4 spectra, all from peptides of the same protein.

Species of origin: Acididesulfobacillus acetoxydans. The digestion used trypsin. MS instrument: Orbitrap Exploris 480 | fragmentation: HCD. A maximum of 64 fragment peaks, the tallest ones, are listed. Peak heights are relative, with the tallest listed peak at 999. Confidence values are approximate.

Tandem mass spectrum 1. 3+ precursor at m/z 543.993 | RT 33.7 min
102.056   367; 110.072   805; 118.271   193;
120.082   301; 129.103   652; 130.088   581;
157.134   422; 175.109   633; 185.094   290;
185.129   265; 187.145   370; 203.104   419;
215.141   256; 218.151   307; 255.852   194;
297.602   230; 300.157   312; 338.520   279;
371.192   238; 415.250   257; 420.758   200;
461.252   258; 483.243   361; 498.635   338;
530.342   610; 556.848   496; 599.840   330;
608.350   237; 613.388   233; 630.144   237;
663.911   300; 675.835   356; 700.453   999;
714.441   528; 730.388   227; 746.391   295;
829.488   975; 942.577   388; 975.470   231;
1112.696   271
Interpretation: TTTTLGLIEGLAVRGK
Confidence: secure, 99%
Peak assignments:
102.056   367 = Imm-E; 110.072   805 = n/a; 118.271   193 = n/a;
120.082   301 = n/a; 129.103   652 = y1-H2O; 130.088   581 = y1-NH3;
157.134   422 = internal LA-CO; 175.109   633 = a2; 185.094   290 = b2-H2O;
185.129   265 = internal LA; 187.145   370 = internal TL-CO; 203.104   419 = b2;
215.141   256 = internal TL; 218.151   307 = n/a; 255.852   194 = n/a;
297.602   230 = n/a; 300.157   312 = internal IEG; 338.520   279 = n/a;
371.192   238 = internal EGLA; 415.250   257 = y8²⁺; 420.758   200 = n/a;
461.252   258 = n/a; 483.243   361 = n/a; 498.635   338 = n/a;
530.342   610 = y5; 556.848   496 = y11²⁺; 599.840   330 = n/a;
608.350   237 = n/a; 613.388   233 = y12²⁺; 630.144   237 = n/a;
663.911   300 = y13²⁺; 675.835   356 = n/a; 700.453   999 = y7;
714.441   528 = y14²⁺; 730.388   227 = n/a; 746.391   295 = n/a;
829.488   975 = y8; 942.577   388 = y9; 975.470   231 = n/a;
1112.696   271 = y11

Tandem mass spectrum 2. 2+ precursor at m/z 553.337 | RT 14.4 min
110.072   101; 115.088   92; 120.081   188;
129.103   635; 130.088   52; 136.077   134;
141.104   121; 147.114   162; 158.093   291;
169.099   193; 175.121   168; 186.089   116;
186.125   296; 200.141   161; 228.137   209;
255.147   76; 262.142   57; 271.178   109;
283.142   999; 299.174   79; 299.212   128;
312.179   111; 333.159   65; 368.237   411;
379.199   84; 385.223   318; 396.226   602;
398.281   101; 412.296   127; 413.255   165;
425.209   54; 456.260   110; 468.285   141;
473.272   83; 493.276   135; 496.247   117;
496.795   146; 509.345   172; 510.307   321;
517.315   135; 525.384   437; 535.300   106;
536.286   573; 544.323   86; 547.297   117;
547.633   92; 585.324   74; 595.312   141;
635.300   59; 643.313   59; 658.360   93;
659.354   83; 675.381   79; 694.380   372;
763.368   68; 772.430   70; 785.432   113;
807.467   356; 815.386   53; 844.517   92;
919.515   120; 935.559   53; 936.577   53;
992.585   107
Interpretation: IGKIVVAYDK
Confidence: secure, 99%
Peak assignments:
110.072   101 = n/a; 115.088   92 = n/a; 120.081   188 = n/a;
129.103   635 = y1-H2O; 130.088   52 = y1-NH3; 136.077   134 = Imm-Y;
141.104   121 = n/a; 147.114   162 = y1; 158.093   291 = n/a;
169.099   193 = n/a; 175.121   168 = n/a; 186.089   116 = n/a;
186.125   296 = n/a; 200.141   161 = n/a; 228.137   209 = n/a;
255.147   76 = n/a; 262.142   57 = y2; 271.178   109 = n/a;
283.142   999 = n/a; 299.174   79 = n/a; 299.212   128 = b3;
312.179   111 = n/a; 333.159   65 = n/a; 368.237   411 = n/a;
379.199   84 = n/a; 385.223   318 = n/a; 396.226   602 = n/a;
398.281   101 = internal GKIV; 412.296   127 = b4; 413.255   165 = n/a;
425.209   54 = y3; 456.260   110 = n/a; 468.285   141 = y8²⁺;
473.272   83 = n/a; 493.276   135 = n/a; 496.247   117 = y4;
496.795   146 = y9²⁺; 509.345   172 = n/a; 510.307   321 = n/a;
517.315   135 = n/a; 525.384   437 = n/a; 535.300   106 = n/a;
536.286   573 = n/a; 544.323   86 = n/a; 547.297   117 = n/a;
547.633   92 = n/a; 585.324   74 = n/a; 595.312   141 = y5;
635.300   59 = n/a; 643.313   59 = n/a; 658.360   93 = n/a;
659.354   83 = n/a; 675.381   79 = n/a; 694.380   372 = y6;
763.368   68 = n/a; 772.430   70 = n/a; 785.432   113 = n/a;
807.467   356 = y7; 815.386   53 = n/a; 844.517   92 = n/a;
919.515   120 = n/a; 935.559   53 = y8; 936.577   53 = n/a;
992.585   107 = y9

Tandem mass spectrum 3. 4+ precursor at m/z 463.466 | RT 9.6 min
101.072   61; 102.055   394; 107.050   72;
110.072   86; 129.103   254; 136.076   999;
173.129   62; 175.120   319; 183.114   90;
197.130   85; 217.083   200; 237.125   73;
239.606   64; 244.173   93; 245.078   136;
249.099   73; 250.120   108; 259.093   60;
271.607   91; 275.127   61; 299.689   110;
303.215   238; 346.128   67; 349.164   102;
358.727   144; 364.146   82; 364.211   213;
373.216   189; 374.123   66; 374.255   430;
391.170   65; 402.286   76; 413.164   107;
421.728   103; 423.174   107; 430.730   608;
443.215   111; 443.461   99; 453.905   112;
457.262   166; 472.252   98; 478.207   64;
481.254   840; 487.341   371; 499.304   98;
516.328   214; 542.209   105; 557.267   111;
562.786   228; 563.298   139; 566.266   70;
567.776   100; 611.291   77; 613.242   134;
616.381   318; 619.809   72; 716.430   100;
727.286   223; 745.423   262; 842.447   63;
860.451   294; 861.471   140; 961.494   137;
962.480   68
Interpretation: M[Oxidation]QHEANYTDEELAKR
Confidence: secure, 99%
Peak assignments:
101.072   61 = Imm-Q; 102.055   394 = Imm-E; 107.050   72 = n/a;
110.072   86 = Imm-H; 129.103   254 = n/a; 136.076   999 = Imm-Y;
173.129   62 = n/a; 175.120   319 = y1; 183.114   90 = n/a;
197.130   85 = n/a; 217.083   200 = internal TD; 237.125   73 = n/a;
239.606   64 = n/a; 244.173   93 = y4²⁺; 245.078   136 = internal DE;
249.099   73 = n/a; 250.120   108 = n/a; 259.093   60 = internal EE;
271.607   91 = b4²⁺; 275.127   61 = n/a; 299.689   110 = y5-H2O²⁺;
303.215   238 = y2; 346.128   67 = internal TDE; 349.164   102 = b3-CH4SO;
358.727   144 = n/a; 364.146   82 = b6²⁺; 364.211   213 = y6-H2O²⁺;
373.216   189 = y6²⁺; 374.123   66 = internal DEE; 374.255   430 = y3;
391.170   65 = n/a; 402.286   76 = n/a; 413.164   107 = b3;
421.728   103 = y7-H2O²⁺; 423.174   107 = n/a; 430.730   608 = y7²⁺;
443.215   111 = internal EELA; 443.461   99 = n/a; 453.905   112 = n/a;
457.262   166 = n/a; 472.252   98 = y8-H2O²⁺; 478.207   64 = b4-CH4SO;
481.254   840 = y8²⁺; 487.341   371 = y4; 499.304   98 = n/a;
516.328   214 = n/a; 542.209   105 = b4; 557.267   111 = n/a;
562.786   228 = y9²⁺; 563.298   139 = n/a; 566.266   70 = n/a;
567.776   100 = n/a; 611.291   77 = y10-NH3²⁺; 613.242   134 = b5;
616.381   318 = y5; 619.809   72 = y10²⁺; 716.430   100 = n/a;
727.286   223 = b6; 745.423   262 = y6; 842.447   63 = y7-H2O;
860.451   294 = y7; 861.471   140 = n/a; 961.494   137 = y8;
962.480   68 = n/a

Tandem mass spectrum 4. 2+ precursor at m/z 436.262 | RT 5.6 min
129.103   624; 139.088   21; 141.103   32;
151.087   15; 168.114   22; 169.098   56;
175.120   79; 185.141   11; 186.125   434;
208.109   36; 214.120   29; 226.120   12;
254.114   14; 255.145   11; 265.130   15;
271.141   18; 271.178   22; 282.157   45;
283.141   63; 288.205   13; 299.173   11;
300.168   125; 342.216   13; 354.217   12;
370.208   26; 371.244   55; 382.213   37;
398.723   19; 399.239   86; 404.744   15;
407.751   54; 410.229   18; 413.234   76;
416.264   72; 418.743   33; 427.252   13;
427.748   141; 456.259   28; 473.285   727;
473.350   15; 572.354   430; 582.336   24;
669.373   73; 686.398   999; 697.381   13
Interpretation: GKNVGGAIR
Confidence: secure, 99%
Peak assignments:
129.103   624 = n/a; 139.088   21 = n/a; 141.103   32 = n/a;
151.087   15 = n/a; 168.114   22 = b2-H2O; 169.098   56 = b2-NH3;
175.120   79 = y1; 185.141   11 = n/a; 186.125   434 = b2;
208.109   36 = n/a; 214.120   29 = internal NV; 226.120   12 = n/a;
254.114   14 = n/a; 255.145   11 = n/a; 265.130   15 = n/a;
271.141   18 = internal NVG; 271.178   22 = y2-NH3; 282.157   45 = b3-H2O;
283.141   63 = b3-NH3; 288.205   13 = y2; 299.173   11 = internal GGAI;
300.168   125 = b3; 342.216   13 = y3-NH3; 354.217   12 = n/a;
370.208   26 = n/a; 371.244   55 = a4; 382.213   37 = b4-NH3;
398.723   19 = n/a; 399.239   86 = b4; 404.744   15 = n/a;
407.751   54 = y8²⁺; 410.229   18 = n/a; 413.234   76 = n/a;
416.264   72 = y4; 418.743   33 = n/a; 427.252   13 = parent-H2O²⁺;
427.748   141 = parent-NH3²⁺; 456.259   28 = b5; 473.285   727 = y5;
473.350   15 = n/a; 572.354   430 = y6; 582.336   24 = n/a;
669.373   73 = y7-NH3; 686.398   999 = y7; 697.381   13 = n/a

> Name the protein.
Formate--tetrahydrofolate ligase (fhs, A0A8S0VVP6).

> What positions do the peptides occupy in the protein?
TTTTLGLIEGLAVRGK (80-95), GKNVGGAIR (94-102), MQHEANYTDEELAKR (156-170), IGKIVVAYDK (240-249).

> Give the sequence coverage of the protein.
48 of 586 amino acid residues (8%).